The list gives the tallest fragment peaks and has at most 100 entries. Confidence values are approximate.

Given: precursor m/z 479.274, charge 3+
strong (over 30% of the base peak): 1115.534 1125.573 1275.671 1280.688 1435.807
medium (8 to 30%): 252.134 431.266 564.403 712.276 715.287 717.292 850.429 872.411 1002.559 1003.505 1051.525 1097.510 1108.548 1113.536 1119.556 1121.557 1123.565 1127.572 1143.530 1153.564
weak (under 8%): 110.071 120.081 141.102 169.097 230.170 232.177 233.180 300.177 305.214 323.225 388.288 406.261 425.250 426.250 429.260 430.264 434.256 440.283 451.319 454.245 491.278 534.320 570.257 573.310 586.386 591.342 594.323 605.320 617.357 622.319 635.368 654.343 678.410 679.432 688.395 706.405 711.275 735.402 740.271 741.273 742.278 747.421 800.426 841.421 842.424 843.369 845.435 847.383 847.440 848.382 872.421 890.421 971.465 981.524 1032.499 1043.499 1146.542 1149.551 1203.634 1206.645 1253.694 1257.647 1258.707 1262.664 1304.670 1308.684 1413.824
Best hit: (+304.21)-EGMIDIK(+304.21) and a sodium ion in place of a proton (+21.982 Da), position not fixed by the fragments
P(correct): 40%
Next best: none found
Precursor neutral mass: 1434.800 Da
Peaks accounted for: {"p": 1435.807, "b5": 872.411, "y2": 564.403, "y6": 1002.559, "y1": 451.319, "intact tag": 305.214, "b1": 434.256, "b3": 622.319, "b2": 491.278, "b4": 735.402, "a3": 594.323, "a1": 406.261}

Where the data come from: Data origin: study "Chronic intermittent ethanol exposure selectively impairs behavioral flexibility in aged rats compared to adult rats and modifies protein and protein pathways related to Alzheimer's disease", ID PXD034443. The biological material was derived from Rattus norvegicus. Experimental condition: material: hippocampus; time: young adult (8 weeks old at start); tmt mix: ethanol gavage and water gavage rats; fraction: 24. Cleaved with trypsin. The peptides were measured on Q Exactive HF.